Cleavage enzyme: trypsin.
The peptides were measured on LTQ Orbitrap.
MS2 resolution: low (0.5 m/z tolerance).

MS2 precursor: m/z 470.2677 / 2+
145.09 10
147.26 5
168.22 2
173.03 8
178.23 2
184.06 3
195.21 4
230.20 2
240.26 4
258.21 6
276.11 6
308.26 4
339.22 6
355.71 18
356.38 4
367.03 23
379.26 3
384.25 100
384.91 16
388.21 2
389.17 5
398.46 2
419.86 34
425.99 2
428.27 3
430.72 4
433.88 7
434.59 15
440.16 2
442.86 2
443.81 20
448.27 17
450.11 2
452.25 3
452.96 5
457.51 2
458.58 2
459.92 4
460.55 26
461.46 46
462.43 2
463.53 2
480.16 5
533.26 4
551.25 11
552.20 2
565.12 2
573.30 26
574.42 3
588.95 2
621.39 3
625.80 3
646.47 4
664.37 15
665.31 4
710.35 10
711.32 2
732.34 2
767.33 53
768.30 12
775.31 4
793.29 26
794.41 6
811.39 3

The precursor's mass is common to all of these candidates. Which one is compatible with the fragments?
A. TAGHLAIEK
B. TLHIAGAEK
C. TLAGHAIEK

TAGHLAIEK (A).

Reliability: 99%
Identified fragments:
  145.09 a(2)+
  173.03 b(2)+
  230.20 b(3)+
  276.11 y(2)+
  355.71 y(6)++
  367.03 b(4)+
  384.25 y(7)++
  389.17 y(3)+
  419.86 y(8)++
  452.25 a(5)+
  461.46 precursor-H2O++
  480.16 b(5)+
  533.26 b(6)-H2O+
  551.25 b(6)+
  552.20 b(6)+ isotope
  573.30 y(5)+
  574.42 y(5)+ isotope
  664.37 b(7)+
  665.31 b(7)+ isotope
  710.35 y(6)+
  711.32 y(6)+ isotope
  767.33 y(7)+
  768.30 y(7)+ isotope
  775.31 b(8)-H2O+
  793.29 b(8)+
  794.41 b(8)+ isotope